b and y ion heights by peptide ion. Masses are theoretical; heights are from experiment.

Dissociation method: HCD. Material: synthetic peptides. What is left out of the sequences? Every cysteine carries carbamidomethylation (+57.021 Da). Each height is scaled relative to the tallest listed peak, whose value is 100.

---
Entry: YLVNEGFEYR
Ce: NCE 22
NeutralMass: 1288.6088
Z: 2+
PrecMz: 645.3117
peakList:
  175.119: 4  # y1
  277.155: 100  # b2
  338.182: 11  # y2
  376.223: 20  # b3
  457.704: 3  # y7²⁺
  467.225: 9  # y3
  490.266: 5  # b4
  507.238: 24  # y8²⁺
  563.780: 6  # y9²⁺
  614.293: 9  # y4
  619.309: 12  # b5
  671.315: 50  # y5
  676.330: 1  # b6
  800.357: 20  # y6
  823.398: 1  # b7
  914.400: 73  # y7
  952.441: 1  # b8
  1013.469: 81  # y8
  1115.504: 1  # b9
  1126.553: 5  # y9

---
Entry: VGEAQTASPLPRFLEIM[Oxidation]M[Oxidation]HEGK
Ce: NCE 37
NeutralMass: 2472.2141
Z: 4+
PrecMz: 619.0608
peakList:
  147.113: 49  # y1
  157.097: 100  # b2
  204.134: 32  # y2
  286.140: 68  # b3
  333.177: 36  # y3
  336.149: 15  # y8³⁺
  357.177: 29  # b4
  470.236: 37  # y4
  577.297: 19  # y14³⁺
  617.271: 14  # y5
  760.373: 68  # y12²⁺
  816.915: 13  # y13²⁺
  865.442: 69  # y14²⁺
  908.958: 34  # y15²⁺
  944.476: 23  # y16²⁺
  954.489: 16  # b10
  995.000: 20  # y17²⁺

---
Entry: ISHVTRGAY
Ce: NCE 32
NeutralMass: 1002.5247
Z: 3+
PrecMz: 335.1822
peakList:
  169.595: 1  # b3²⁺
  182.081: 12  # y1
  201.123: 2  # b2
  310.140: 1  # y3
  338.182: 2  # b3
  376.214: 1  # b7²⁺
  402.212: 27  # y7²⁺
  445.728: 7  # y8²⁺
  466.241: 5  # y4
  567.289: 46  # y5
  666.357: 100  # y6
  803.416: 2  # y7

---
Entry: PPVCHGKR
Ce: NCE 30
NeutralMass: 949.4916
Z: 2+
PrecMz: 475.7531
peakList:
  175.119: 18  # y1
  195.113: 3  # b2
  294.181: 3  # b3
  303.214: 1  # y2
  329.166: 6  # y5²⁺
  360.235: 5  # y3
  378.700: 6  # y6²⁺
  388.697: 1  # b7²⁺
  427.227: 100  # y7²⁺
  454.212: 3  # b4
  497.294: 7  # y4
  591.271: 2  # b5
  648.292: 1  # b6
  657.325: 22  # y5
  756.393: 15  # y6
  776.387: 10  # b7
  853.446: 38  # y7

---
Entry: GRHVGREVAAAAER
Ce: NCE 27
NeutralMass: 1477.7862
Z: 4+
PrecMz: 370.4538
peakList:
  175.119: 15  # y1
  176.098: 2  # b3²⁺
  188.103: 4  # y3²⁺
  214.130: 3  # b2
  221.798: 1  # b6³⁺
  223.622: 6  # y4²⁺
  225.632: 1  # b4²⁺
  254.143: 1  # b5²⁺
  259.140: 1  # y5²⁺
  264.812: 11  # b7³⁺
  297.835: 15  # b8³⁺
  304.162: 24  # y2
  321.514: 21  # b9³⁺
  332.194: 2  # b6²⁺
  345.193: 5  # b10³⁺
  351.189: 6  # b3
  368.872: 1  # b11³⁺
  375.199: 69  # y3
  396.715: 15  # b7²⁺
  422.562: 1  # y12³⁺
  446.236: 74  # y4
  446.249: 74  # b8²⁺
  450.257: 1  # b4
  481.768: 97  # b9²⁺
  486.765: 1  # y9²⁺
  515.275: 10  # y10²⁺
  517.286: 100  # b10²⁺
  552.805: 19  # b11²⁺
  564.810: 4  # y11²⁺
  588.310: 3  # y6
  588.323: 3  # b12²⁺
  687.378: 1  # y7
  816.421: 1  # y8
  891.491: 1  # b8
  962.528: 1  # b9

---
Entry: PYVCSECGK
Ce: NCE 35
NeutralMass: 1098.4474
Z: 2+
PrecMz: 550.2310
peakList:
  147.113: 82  # y1
  204.134: 58  # y2
  261.123: 57  # b2
  360.192: 19  # b3
  364.165: 100  # y3
  493.208: 36  # y4
  740.270: 36  # y6
  839.339: 67  # y7
  1002.402: 38  # y8

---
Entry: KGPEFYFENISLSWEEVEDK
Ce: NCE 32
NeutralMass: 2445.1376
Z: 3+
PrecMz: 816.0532
peakList:
  147.113: 26  # y1
  262.140: 30  # y2
  391.182: 30  # y3
  412.219: 8  # b4
  490.251: 32  # y4
  499.735: 7  # b8²⁺
  556.756: 11  # b9²⁺
  559.287: 18  # b5
  619.293: 26  # y5
  656.814: 7  # b11²⁺
  722.351: 51  # b6
  748.336: 42  # y6
  869.419: 48  # b7
  934.415: 48  # y7
  998.462: 45  # b8
  1021.447: 92  # y8
  1112.505: 100  # b9
  1134.531: 32  # y9
  1221.563: 59  # y10
  1225.589: 19  # b10
  1312.621: 14  # b11

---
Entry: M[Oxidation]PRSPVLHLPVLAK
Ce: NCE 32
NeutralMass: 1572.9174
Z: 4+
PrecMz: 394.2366
peakList:
  147.113: 63  # y1
  166.121: 2  # y3²⁺
  201.102: 3  # b3²⁺
  218.150: 63  # y2
  244.618: 3  # b4²⁺
  264.181: 54  # y5²⁺
  293.144: 2  # b5²⁺
  312.169: 2  # b8³⁺
  331.234: 76  # y3
  342.679: 3  # b6²⁺
  389.253: 22  # y7²⁺
  399.221: 4  # b7²⁺
  401.197: 3  # b3
  430.302: 34  # y4
  445.795: 8  # y8²⁺
  467.750: 35  # b8²⁺
  476.301: 6  # y13³⁺
  488.229: 8  # b4
  495.329: 2  # y9²⁺
  524.292: 13  # b9²⁺
  527.355: 100  # y5
  572.818: 3  # b10²⁺
  640.439: 17  # y6
  684.350: 26  # b6
  777.498: 5  # y7
  797.434: 90  # b7
  890.582: 3  # y8
  934.493: 3  # b8

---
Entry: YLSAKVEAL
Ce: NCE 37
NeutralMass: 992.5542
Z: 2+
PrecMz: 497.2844
peakList:
  132.102: 100  # y1
  203.139: 45  # y2
  277.155: 61  # b2
  332.182: 5  # y3
  364.187: 15  # b3
  396.219: 9  # b7²⁺
  431.250: 8  # y4
  435.224: 4  # b4
  559.345: 46  # y5
  630.382: 19  # y6
  662.387: 11  # b6
  717.414: 68  # y7
  791.430: 10  # b7
  830.498: 10  # y8

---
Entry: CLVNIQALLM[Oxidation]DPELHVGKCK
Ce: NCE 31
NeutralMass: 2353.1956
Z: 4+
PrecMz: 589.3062
peakList:
  147.113: 5  # y1
  274.122: 22  # b2
  296.168: 1  # y5²⁺
  307.143: 17  # y2
  364.697: 45  # y6²⁺
  373.190: 17  # b3
  421.239: 4  # y7²⁺
  435.238: 3  # y3
  443.881: 4  # y11³⁺
  481.576: 22  # y12³⁺
  487.233: 75  # b4
  492.260: 17  # y4
  519.271: 8  # y13³⁺
  534.287: 82  # y9²⁺
  542.950: 2  # y14³⁺
  591.328: 12  # y5
  591.800: 33  # y10²⁺
  600.317: 40  # b5
  623.330: 2  # y16³⁺
  665.318: 98  # y11²⁺
  694.368: 2  # y18³⁺
  721.860: 100  # y12²⁺
  728.376: 28  # b6
  728.387: 28  # y6
  778.402: 34  # y13²⁺
  799.413: 36  # b7
  813.921: 50  # y14²⁺
  841.471: 6  # y7
  877.950: 3  # y15²⁺
  912.497: 9  # b8
  970.514: 3  # y8
  1067.567: 27  # y9
  1182.594: 9  # y10
  1329.629: 2  # y11